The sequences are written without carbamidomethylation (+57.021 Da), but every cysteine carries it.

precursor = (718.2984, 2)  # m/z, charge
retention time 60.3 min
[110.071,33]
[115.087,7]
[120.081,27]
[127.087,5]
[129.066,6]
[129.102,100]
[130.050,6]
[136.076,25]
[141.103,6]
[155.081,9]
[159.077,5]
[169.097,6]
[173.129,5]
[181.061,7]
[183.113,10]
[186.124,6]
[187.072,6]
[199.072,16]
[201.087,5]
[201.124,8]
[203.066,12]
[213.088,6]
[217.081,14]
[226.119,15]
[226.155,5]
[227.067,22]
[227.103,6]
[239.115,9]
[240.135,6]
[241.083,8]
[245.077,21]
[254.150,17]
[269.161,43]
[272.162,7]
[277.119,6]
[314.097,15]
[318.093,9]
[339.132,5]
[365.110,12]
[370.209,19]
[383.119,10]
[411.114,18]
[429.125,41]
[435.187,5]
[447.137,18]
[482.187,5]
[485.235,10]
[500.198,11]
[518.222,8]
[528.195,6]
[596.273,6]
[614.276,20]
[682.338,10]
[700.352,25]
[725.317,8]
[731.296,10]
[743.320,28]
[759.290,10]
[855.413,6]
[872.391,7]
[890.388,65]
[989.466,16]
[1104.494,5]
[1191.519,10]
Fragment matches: 110.071 immonium H; 120.081 immonium F; 203.066 DS internal; 217.081 a(2); 227.067 b(2)-18; 239.115 TH internal; 245.077 b(2); 269.161 y(2); 277.119 FE internal; 314.097 b(3)-18; 318.093 DSD internal; 370.209 y(3); 429.125 b(4)-18; 447.137 b(4); 485.235 y(4); 528.195 b(5)-18; 596.273 y(10)(2+); 614.276 y(5); 725.317 y(6)-18; 743.320 y(6); 872.391 y(7)-18; 890.388 y(7); 989.466 y(8); 1104.494 y(9); 1191.519 y(10)
ID: EDSDVFEEDTHL (confidence 99%)
Modified residues: none; Chemical formula: C60H86N14O27; Theoretical neutral mass: 1434.5787 Da; Mass error: +2.5 ppm; Share of listed intensity explained: 51%; Bonds covered: 9 of 11; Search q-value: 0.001; Protein: Podocalyxin-like protein 2 (PODXL2, Q9NZ53); Location: 594-605; Taxon: Homo sapiens; Observed mass: 1434.582 Da

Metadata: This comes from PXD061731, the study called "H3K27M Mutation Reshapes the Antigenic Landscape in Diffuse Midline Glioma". The sample was prepared from Homo sapiens. Recorded for this sample: strain: BT245; material: cells; genotype: H3K27M knockout (mutant H3F3A allele disrupted); health: diffuse midline glioma, H3K27-altered; treatment: untreated; medium: tumour stem medium; extract: HLA class I immunoprecipitation (W6/32). The experiment did not involve protease digestion of the sample. Instrument: Orbitrap Exploris 480, HCD.